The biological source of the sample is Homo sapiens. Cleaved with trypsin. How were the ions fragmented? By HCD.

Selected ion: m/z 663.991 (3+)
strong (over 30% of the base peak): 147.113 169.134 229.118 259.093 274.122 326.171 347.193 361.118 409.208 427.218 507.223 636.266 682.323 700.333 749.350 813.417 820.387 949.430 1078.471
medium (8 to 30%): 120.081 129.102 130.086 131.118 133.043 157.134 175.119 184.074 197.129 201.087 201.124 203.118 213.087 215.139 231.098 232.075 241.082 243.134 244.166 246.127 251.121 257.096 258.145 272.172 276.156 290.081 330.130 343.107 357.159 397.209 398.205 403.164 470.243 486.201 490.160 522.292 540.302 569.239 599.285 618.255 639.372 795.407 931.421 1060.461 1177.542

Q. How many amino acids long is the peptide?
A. 17 residues long.

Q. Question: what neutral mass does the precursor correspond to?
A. Mass (neutral) 1988.951 Da, computed as (m/z − 1.00728) × 3.

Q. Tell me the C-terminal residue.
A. Lysine (K).

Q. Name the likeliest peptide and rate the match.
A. IC(cam)PVETLVEEAIQ(deam)C(cam)AEK
Confidence: 99%

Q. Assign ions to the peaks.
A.
129.102	y1-18
130.086	y1-17
133.043	imm. C(cam)
147.113	y1
169.134	int(PV-28)
197.129	int(PV)
201.087	int(EA)
201.124	int(VE-28)
213.087	int(ET-18)
215.139	int(TL)
229.118	int(VE)
231.098	int(ET)
232.075	int(C(cam)A)
241.082	int(EE-18)
243.134	int(IQ(deam))
246.127	a2
258.145	y2-18
259.093	int(EE)
274.122	b2
276.156	y2
290.081	int(Q(deam)C(cam))
326.171	int(PVE)
330.130	int(EEA)
347.193	y3
357.159	int(C(cam)PV)
361.118	int(Q(deam)C(cam)A)
403.164	int(IQ(deam)C(cam))
427.218	int(PVET)
470.243	b4
486.201	int(C(cam)PVE)
490.160	int(Q(deam)C(cam)AE)
507.223	y4
540.302	int(PVETL)
599.285	b5
618.255	y5-18
636.266	y5
639.372	int(PVETLV)
682.323	b6-18
700.333	b6
749.350	y6
795.407	b7-18
813.417	b7
820.387	y7
931.421	y8-18
949.430	y8
1060.461	y9-18
1078.471	y9
1177.542	y10

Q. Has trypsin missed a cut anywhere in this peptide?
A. Missed cleavages: none.

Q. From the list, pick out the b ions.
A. b2, b4, b5, b6 and b7.

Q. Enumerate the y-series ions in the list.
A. y1, y2, y3, y4, y5, y6, y7, y8, y9 and y10.